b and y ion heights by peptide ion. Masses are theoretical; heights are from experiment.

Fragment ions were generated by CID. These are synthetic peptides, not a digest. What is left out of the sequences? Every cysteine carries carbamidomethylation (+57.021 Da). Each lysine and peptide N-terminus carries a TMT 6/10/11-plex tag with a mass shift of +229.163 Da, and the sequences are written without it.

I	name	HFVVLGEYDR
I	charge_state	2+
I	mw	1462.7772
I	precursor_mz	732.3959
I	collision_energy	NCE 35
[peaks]
{1289.673, 720} = b(9)
{1174.646, 80} = b(8)
{1097.563, 1000} = y(9)
{1011.582, 480} = b(7)
{950.494, 620} = y(8)
{882.540, 120} = b(6)
{851.426, 520} = y(7)
{825.518, 450} = b(5)
{752.357, 310} = y(6)
{712.434, 530} = b(4)
{645.340, 100} = b(9)^2
{639.273, 360} = y(5)
{613.366, 630} = b(3)
{587.827, 40} = b(8)^2
{582.252, 60} = y(4)
{549.285, 20} = y(9)^2
{514.298, 530} = b(2)
{506.295, 70} = b(7)^2
{475.751, 40} = y(8)^2
{453.209, 370} = y(3)
{441.774, 30} = b(6)^2
{426.217, 10} = y(7)^2
{413.263, 40} = b(5)^2
{376.682, 160} = y(6)^2
{367.229, 470} = b(1)
{290.146, 10} = y(2)
$$$$

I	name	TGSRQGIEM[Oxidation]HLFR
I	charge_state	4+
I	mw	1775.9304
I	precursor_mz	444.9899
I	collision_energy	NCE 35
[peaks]
{671.840, 143} = b(10)^2
{603.311, 428} = b(9)^2
{572.330, 143} = y(4)
{529.793, 1000} = b(8)^2
{485.924, 214} = b(11)^3
{465.272, 214} = b(7)^2
{448.229, 143} = b(10)^3
{435.271, 500} = y(3)
{424.708, 500} = y(6)^2
{408.730, 143} = b(6)^2
{360.187, 357} = y(5)^2
{322.187, 357} = y(2)
{316.190, 71} = b(4)^2
{286.669, 214} = y(4)^2
$$$$

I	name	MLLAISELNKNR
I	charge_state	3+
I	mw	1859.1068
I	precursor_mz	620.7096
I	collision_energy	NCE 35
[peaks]
{1273.743, 40} = y(9)
{1214.702, 30} = b(9)
{1202.705, 70} = y(8)
{1100.659, 50} = b(8)
{1089.621, 140} = y(7)
{1002.589, 40} = y(6)
{987.575, 220} = b(7)
{873.547, 80} = y(5)
{858.532, 130} = b(6)
{843.505, 700} = b(11)^2
{786.483, 240} = b(10)^2
{771.500, 290} = b(5)
{760.463, 100} = y(4)
{750.459, 710} = y(11)^2
{693.917, 260} = y(10)^2
{658.416, 670} = b(4)
{646.420, 40} = y(3)
{637.375, 220} = y(9)^2
{601.856, 120} = y(8)^2
{587.379, 380} = b(3)
{545.314, 80} = y(7)^2
{501.798, 70} = y(6)^2
{474.295, 270} = b(2)
{437.277, 1000} = y(5)^2
{380.735, 50} = y(4)^2
{361.211, 240} = b(1)
{323.714, 20} = y(3)^2
{289.162, 30} = y(2)
{175.119, 20} = y(1)
$$$$

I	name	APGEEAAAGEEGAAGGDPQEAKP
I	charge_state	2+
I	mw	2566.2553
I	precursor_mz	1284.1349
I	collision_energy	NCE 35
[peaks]
{1983.946, 10} = y(19)
{1894.862, 20} = b(19)
{1854.903, 40} = y(18)
{1783.866, 40} = y(17)
{1712.829, 70} = y(16)
{1669.750, 1000} = b(17)
{1641.792, 90} = y(15)
{1584.770, 10} = y(14)
{1554.723, 30} = b(16)
{1497.702, 50} = b(15)
{1455.728, 60} = y(13)
{1440.680, 120} = b(14)
{1369.643, 250} = b(13)
{1326.685, 90} = y(12)
{1298.606, 30} = b(12)
{1269.664, 10} = y(11)
{1241.585, 130} = b(11)
{1226.603, 910} = b(22)^2
{1198.627, 80} = y(10)
{1134.035, 170} = y(22)^2
{1127.589, 110} = y(9)
{1112.542, 120} = b(10)
{1070.568, 40} = y(8)
{1013.547, 30} = y(7)
{983.500, 30} = b(9)
{927.955, 20} = y(18)^2
{926.478, 120} = b(8)
{898.520, 970} = y(6)
{855.441, 110} = b(7)
{801.467, 50} = y(5)
{784.404, 120} = b(6)
{713.367, 70} = b(5)
{673.408, 20} = y(4)
{584.324, 40} = b(4)
{544.366, 60} = y(3)
{473.328, 50} = y(2)
$$$$

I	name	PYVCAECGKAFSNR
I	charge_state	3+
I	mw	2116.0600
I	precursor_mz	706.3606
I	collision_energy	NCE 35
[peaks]
{1790.852, 10} = y(13)
{1528.720, 20} = y(11)
{1368.689, 30} = y(10)
{1168.609, 60} = y(8)
{1166.517, 20} = b(8)
{1109.496, 50} = b(7)
{1008.579, 70} = y(7)
{971.981, 930} = b(13)^2
{951.557, 130} = y(6)
{949.465, 480} = b(6)
{914.960, 110} = b(12)^2
{895.929, 140} = y(13)^2
{871.444, 420} = b(11)^2
{820.422, 150} = b(5)
{814.398, 310} = y(12)^2
{797.910, 410} = b(10)^2
{764.864, 270} = y(11)^2
{762.391, 400} = b(9)^2
{749.385, 140} = b(4)
{684.848, 550} = y(10)^2
{649.330, 160} = y(9)^2
{594.299, 130} = y(5)
{589.355, 310} = b(3)
{584.808, 1000} = y(8)^2
{523.262, 130} = y(4)
{504.793, 120} = y(7)^2
{490.286, 200} = b(2)
{476.282, 80} = y(6)^2
{376.194, 100} = y(3)
{297.653, 10} = y(5)^2
{289.162, 30} = y(2)
$$$$

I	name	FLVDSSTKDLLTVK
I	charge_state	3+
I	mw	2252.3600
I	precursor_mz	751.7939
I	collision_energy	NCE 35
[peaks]
{939.553, 238} = b(13)^2
{939.072, 119} = y(13)^2
{917.587, 71} = y(6)
{890.019, 119} = b(12)^2
{882.530, 143} = y(12)^2
{878.482, 24} = b(6)
{839.495, 310} = b(11)^2
{832.995, 214} = y(11)^2
{802.560, 333} = y(5)
{791.450, 24} = b(5)
{782.953, 286} = b(10)^2
{775.482, 667} = y(10)^2
{731.966, 95} = y(9)^2
{726.411, 1000} = b(9)^2
{704.418, 548} = b(4)
{689.476, 214} = y(4)
{688.450, 48} = y(8)^2
{668.897, 71} = b(8)^2
{637.926, 71} = y(7)^2
{589.391, 95} = b(3)
{576.392, 238} = y(3)
{490.323, 143} = b(2)
{475.344, 119} = y(2)
{377.239, 143} = b(1)
{376.276, 238} = y(1)
$$$$

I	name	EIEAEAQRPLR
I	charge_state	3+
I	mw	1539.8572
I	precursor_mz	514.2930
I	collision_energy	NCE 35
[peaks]
{1000.515, 20} = b(7)
{872.456, 50} = b(6)
{801.419, 410} = b(5)
{740.453, 10} = y(6)
{683.880, 490} = b(10)^2
{672.377, 220} = b(4)
{669.415, 170} = y(5)
{627.338, 50} = b(9)^2
{601.339, 450} = b(3)
{591.833, 170} = y(10)^2
{578.812, 200} = b(8)^2
{535.291, 20} = y(9)^2
{472.297, 120} = b(2)
{470.770, 740} = y(8)^2
{435.251, 10} = y(7)^2
{385.256, 180} = y(3)
{370.730, 1000} = y(6)^2
{359.213, 80} = b(1)
{335.211, 20} = y(5)^2
{271.182, 10} = y(4)^2
{175.119, 90} = y(1)
$$$$

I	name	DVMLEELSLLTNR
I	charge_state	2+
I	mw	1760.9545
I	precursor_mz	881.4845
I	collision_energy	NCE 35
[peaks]
{1587.850, 60} = b(12)
{1473.807, 30} = b(11)
{1417.772, 270} = y(12)
{1372.760, 100} = b(10)
{1318.703, 390} = y(11)
{1259.675, 120} = b(9)
{1187.663, 460} = y(10)
{1146.591, 250} = b(8)
{1074.579, 400} = y(9)
{1059.559, 320} = b(7)
{946.475, 780} = b(6)
{945.536, 490} = y(8)
{817.433, 1000} = b(5)
{816.494, 710} = y(7)
{703.410, 260} = y(6)
{688.390, 410} = b(4)
{659.855, 70} = y(11)^2
{616.378, 80} = y(5)
{575.306, 510} = b(3)
{503.294, 150} = y(4)
{473.272, 130} = y(8)^2
{444.266, 510} = b(2)
{390.210, 80} = y(3)
{345.197, 480} = b(1)
{289.162, 30} = y(2)
$$$$

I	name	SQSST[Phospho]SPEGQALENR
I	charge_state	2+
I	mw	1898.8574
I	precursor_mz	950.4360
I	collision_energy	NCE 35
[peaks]
{1725.753, 30} = b(14)
{1611.710, 50} = b(13)
{1482.667, 20} = b(12)
{1455.611, 30} = y(13)
{1369.583, 30} = b(11)
{1368.579, 10} = y(12)
{1298.546, 40} = b(10)
{1170.488, 20} = b(9)
{1113.466, 80} = b(8)
{1100.533, 1000} = y(10)
{1013.501, 410} = y(9)
{984.424, 30} = b(7)
{916.448, 70} = y(8)
{887.371, 130} = b(6)
{800.339, 30} = b(5)
{787.406, 280} = y(7)
{730.384, 30} = y(6)
{728.309, 20} = y(13)^2
{684.793, 100} = y(12)^2
{641.277, 10} = y(11)^2
{619.325, 60} = b(4)
{602.326, 80} = y(5)
{532.293, 70} = b(3)
{531.289, 40} = y(4)
{445.261, 50} = b(2)
{418.204, 20} = y(3)
{317.202, 40} = b(1)
{289.162, 40} = y(2)
$$$$

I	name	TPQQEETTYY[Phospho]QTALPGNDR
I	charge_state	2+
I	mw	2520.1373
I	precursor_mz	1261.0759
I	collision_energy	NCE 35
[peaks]
{1965.823, 30} = y(16)
{1963.889, 560} = b(14)
{1850.805, 60} = b(13)
{1837.764, 10} = y(15)
{1708.721, 50} = y(14)
{1678.720, 120} = b(11)
{1579.679, 150} = y(13)
{1550.661, 60} = b(10)
{1478.631, 80} = y(12)
{1377.583, 120} = y(11)
{1307.632, 110} = b(9)
{1214.520, 210} = y(10)
{1144.568, 130} = b(8)
{1095.971, 70} = y(18)^2
{1047.444, 20} = y(17)^2
{1043.521, 80} = b(7)
{971.490, 80} = y(9)
{942.473, 220} = b(6)
{919.386, 40} = y(15)^2
{854.864, 20} = y(14)^2
{843.432, 100} = y(8)
{813.430, 100} = b(5)
{742.384, 100} = y(7)
{684.388, 90} = b(4)
{671.347, 250} = y(6)
{558.263, 1000} = y(5)
{556.329, 80} = b(3)
{461.210, 30} = y(4)
$$$$